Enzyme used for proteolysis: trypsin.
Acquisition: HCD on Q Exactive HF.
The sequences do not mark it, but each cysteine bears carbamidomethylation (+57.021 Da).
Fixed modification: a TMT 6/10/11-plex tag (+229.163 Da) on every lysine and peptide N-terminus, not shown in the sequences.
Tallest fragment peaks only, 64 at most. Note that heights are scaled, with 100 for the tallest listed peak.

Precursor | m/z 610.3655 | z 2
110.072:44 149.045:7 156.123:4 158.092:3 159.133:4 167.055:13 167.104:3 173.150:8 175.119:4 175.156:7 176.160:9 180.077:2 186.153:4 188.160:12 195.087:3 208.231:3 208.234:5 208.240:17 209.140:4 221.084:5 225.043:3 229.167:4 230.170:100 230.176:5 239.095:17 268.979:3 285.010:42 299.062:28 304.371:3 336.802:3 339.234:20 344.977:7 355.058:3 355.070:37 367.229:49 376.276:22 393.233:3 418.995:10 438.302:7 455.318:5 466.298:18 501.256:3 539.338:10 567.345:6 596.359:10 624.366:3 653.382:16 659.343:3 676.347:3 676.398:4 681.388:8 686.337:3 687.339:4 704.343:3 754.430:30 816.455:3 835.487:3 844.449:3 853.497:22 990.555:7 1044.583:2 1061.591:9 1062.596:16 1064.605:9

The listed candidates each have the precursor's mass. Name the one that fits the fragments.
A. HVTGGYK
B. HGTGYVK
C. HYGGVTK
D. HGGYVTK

A fits best. The b and y ion matches total 12 for A, 4 for B, 4 for C and 4 for D.

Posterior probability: 0.99
Peak labels: immonium H (110.072) | tag ion (230.170) | a1 (339.234) | b1 (367.229) | y1 (376.276) | a2 (438.302) | b2 (466.298) | y2 (539.338) | b3 (567.345) | y3 (596.359) | b4 (624.366) | y4 (653.382) | b5 (681.388) | y5 (754.430) | a6 (816.455) | y6-H2O (835.487) | b6 (844.449) | y6 (853.497)